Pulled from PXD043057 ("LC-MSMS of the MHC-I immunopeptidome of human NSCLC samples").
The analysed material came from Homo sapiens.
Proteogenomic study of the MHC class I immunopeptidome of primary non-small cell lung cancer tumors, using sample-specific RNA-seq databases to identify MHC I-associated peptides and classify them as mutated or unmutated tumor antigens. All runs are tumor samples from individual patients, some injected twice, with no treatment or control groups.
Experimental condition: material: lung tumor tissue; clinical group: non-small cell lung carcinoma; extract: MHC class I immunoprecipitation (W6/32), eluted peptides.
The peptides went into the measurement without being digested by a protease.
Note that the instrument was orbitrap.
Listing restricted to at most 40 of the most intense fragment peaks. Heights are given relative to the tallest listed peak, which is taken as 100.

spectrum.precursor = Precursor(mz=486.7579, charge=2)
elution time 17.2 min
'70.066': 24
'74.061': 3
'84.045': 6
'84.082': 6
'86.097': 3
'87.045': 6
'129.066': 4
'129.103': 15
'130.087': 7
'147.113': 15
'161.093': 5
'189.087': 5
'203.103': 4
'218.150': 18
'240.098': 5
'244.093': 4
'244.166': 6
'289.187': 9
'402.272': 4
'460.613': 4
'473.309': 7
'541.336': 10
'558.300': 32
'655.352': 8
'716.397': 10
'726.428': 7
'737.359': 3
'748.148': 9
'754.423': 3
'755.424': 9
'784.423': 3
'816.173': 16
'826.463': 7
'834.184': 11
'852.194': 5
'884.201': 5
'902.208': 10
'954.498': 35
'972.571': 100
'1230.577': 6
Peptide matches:
- QQNEALAAK (prob. 0.99)
Mods: none | Molecular formula: C40H69N13O15 | Backbone bonds with an ion: 6 of 8 | Precursor neutral mass: 971.501 Da | Residues the ladder does not order: N3-E4
Matched peaks: 84.045 (immonium E-H2O) | 84.082 (immonium K-NH3) | 86.097 (immonium L/I) | 129.103 (y(1)-H2O) | 130.087 (y(1)-NH3) | 147.113 (y(1)) | 218.150 (y(2)) | 240.098 (b(2)-NH3) | 289.187 (y(3)) | 402.272 (y(4)) | 473.309 (y(5)) | 716.397 (y(7)) | 737.359 (b(7)-H2O)